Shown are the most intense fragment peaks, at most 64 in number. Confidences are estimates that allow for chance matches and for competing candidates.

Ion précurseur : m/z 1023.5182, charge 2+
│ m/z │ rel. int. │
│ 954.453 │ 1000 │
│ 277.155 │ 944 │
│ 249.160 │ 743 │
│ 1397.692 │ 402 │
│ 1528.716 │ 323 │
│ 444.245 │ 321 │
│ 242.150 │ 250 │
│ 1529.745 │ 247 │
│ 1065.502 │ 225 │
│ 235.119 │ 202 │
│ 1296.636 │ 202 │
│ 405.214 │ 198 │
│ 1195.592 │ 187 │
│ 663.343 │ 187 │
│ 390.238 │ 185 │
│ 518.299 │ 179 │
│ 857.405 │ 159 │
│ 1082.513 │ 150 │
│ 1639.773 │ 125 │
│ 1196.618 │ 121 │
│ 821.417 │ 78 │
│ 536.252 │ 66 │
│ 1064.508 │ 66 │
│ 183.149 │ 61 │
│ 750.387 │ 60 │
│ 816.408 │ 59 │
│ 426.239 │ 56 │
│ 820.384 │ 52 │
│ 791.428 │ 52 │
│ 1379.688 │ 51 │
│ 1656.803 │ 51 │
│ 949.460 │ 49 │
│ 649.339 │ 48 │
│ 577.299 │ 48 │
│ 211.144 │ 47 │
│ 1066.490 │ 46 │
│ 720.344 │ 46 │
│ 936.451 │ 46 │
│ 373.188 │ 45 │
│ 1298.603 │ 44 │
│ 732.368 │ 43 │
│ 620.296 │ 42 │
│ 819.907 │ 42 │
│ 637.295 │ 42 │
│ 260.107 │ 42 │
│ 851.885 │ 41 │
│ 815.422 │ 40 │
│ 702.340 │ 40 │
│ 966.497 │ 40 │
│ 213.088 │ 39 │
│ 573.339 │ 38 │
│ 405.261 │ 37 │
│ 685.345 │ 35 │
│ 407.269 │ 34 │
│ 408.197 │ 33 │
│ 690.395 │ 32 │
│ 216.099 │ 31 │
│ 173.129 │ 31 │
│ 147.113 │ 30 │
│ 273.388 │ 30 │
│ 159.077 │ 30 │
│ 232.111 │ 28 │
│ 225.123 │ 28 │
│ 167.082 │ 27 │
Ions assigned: 159.077 SA internal, 232.111 QM-CO internal, 235.119 PH internal, 242.150 LQ internal, 249.160 a2+, 260.107 QM internal, 277.155 b2+, 390.238 b3+, 405.214 YLQ internal, 444.245 TTLQ internal, 518.299 b4+, 536.252 YLQM internal, 649.339 b5+, 663.343 PHLSLD internal, 702.340 y7-H2O+, 720.344 y7+, 732.368 b6-H2O+, 750.387 b6+, 819.907 y15-H2O++, 820.384 y15-NH3++, 857.405 y8+, 936.451 y9-H2O+, 954.453 y9+, 1064.508 y10-H2O+, 1065.502 y10-NH3+, 1082.513 y10+, 1195.592 y11+, 1296.636 y12+, 1379.688 y13-H2O+, 1397.692 y13+, 1528.716 y14+, 1639.773 y15-NH3+, 1656.803 y15+
Peptide call: IYLQMTTLQPHLSLDSAD
Probability: 0.99
Could also be: nothing close
Modifications: none
Chemical formula: C90H144N22O30S
Calculated mass: 2045.0139 Da
Bonds covered: 10 of 17
Species: Homo sapiens
Order not shown by the fragments: I1-Y2, L12-D18

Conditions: Biological source: Homo sapiens. Conditions of this sample: method: label-free. The experiment used HCD for fragmentation.